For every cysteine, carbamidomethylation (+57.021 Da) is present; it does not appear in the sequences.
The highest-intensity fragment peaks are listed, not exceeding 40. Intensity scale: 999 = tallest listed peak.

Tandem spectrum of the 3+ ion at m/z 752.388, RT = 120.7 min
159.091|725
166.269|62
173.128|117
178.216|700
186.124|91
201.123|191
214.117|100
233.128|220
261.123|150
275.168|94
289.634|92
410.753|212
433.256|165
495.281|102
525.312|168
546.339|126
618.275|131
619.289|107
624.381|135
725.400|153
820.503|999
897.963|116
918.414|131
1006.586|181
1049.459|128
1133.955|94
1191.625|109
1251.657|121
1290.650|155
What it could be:
  LSPYLEDVSGGMWPVVHIQK (confidence 90%)
Mods: none; Calculated mass: 2254.1456 Da; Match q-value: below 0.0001; From protein: Probable E3 ubiquitin-protein ligase HECTD4 (HECTD4, Q9Y4D8); Organism: Homo sapiens
Marked peaks: y7 = 820.503, immonium W = 159.091, PY-CO internal = 233.128, y7^2 = 410.753, b2 = 201.123, y8 = 1006.586, y4 = 525.312, PVVH internal = 433.256, PY internal = 261.123, y5 = 624.381, PYLED internal = 618.275, PVVHI internal = 546.339, y11 = 1251.657, a2 = 173.128, y16^2 = 897.963, y8-NH3^2 = 495.281, y2 = 275.168

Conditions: Source species: Homo sapiens. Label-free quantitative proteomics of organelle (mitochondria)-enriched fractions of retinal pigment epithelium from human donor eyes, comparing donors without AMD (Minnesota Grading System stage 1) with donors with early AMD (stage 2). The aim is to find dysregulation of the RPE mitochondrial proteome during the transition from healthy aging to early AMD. Experimental condition: material: retinal pigment epithelium, organelle-enriched fraction; clinical group: early AMD (Minnesota Grading System stage 2). Proteins were subjected to digestion with trypsin. Analysis was carried out on Orbitrap Fusion Lumos.